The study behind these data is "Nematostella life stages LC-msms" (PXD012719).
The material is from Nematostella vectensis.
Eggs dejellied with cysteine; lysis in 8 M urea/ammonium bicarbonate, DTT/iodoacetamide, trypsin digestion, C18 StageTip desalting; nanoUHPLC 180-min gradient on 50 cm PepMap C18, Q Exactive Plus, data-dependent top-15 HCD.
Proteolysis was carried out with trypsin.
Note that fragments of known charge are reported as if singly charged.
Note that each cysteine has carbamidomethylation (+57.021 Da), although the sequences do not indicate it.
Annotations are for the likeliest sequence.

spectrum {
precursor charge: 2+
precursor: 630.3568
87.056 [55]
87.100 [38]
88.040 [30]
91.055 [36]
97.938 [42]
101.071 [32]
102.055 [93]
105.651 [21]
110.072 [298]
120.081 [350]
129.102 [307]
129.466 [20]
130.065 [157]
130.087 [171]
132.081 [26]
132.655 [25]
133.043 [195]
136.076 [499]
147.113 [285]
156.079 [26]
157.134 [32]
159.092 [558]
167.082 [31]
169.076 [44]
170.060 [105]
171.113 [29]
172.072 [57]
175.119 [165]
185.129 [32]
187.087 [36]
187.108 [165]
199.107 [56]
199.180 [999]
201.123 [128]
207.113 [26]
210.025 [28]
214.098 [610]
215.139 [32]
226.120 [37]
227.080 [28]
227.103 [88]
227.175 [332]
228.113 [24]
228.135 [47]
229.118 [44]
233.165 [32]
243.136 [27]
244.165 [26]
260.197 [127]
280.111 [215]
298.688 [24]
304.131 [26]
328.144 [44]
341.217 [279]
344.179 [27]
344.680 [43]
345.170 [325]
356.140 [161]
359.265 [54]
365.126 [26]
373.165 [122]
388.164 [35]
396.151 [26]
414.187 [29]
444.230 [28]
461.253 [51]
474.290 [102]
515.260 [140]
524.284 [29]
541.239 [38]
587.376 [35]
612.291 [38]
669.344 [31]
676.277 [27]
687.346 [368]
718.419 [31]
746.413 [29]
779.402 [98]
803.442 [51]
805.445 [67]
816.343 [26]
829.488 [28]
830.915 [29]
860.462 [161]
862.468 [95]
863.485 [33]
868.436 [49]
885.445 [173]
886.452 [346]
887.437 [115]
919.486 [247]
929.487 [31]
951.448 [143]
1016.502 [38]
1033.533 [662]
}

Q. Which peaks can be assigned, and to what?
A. 147.11 y1 +K, 260.20 y2 +I, 359.27 y3 +V, 474.29 y4 +D, 587.38 y5 +L, 718.42 y6 +M, 805.45 y7 +S, 862.47 y8 +G, 919.49 y9 +G, 1033.53 y10 +N, 227.18 b2 +LL, 341.22 b3 +N, 129.10 y1-H2O, 130.09 y1-NH3, 1016.50 y10-NH3, 524.28 b6-H2O, 199.18 a2, 87.06 imm(N), 88.04 imm(D)

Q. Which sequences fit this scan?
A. LLNGGSMLDVIK (0.99)

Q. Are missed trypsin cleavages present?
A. Missed sites: 0.

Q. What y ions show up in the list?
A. y1, y2, y3, y4, y5, y6, y7, y8, y9 and y10.